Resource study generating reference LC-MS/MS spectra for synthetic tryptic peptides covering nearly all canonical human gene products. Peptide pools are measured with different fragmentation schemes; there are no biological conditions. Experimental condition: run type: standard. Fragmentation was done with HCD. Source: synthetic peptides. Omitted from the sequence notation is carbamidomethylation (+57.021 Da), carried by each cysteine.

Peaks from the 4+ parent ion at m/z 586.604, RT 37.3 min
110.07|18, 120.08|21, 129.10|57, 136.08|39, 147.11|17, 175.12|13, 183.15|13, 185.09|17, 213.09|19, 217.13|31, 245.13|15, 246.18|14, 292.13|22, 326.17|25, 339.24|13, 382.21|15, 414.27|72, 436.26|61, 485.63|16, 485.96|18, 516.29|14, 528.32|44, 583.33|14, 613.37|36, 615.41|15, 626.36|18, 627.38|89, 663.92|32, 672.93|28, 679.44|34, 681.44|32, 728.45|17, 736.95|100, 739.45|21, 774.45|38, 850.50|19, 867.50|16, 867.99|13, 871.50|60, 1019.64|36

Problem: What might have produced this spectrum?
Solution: DPLKPLKIRPVSQPFVNPAVK
Match confidence: 99%

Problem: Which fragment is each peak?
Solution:
147.11,y1+
246.18,y2+
414.27,y4+
528.32,y5+
627.38,y6+
774.45,y7+
871.50,y8+
436.26,y8++
213.09,b2+
326.17,b3+
672.93,b12++
736.95,b13++
129.10,y1-H2O+
663.92,b12-H2O++
850.50,b15-NH3++
185.09,a2+
217.13,int(PF-CO)
245.13,int(PF)
339.24,int(PLK)
382.21,int(VNPA)
120.08,imm F

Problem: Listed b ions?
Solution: b2, b3, b12 and b13.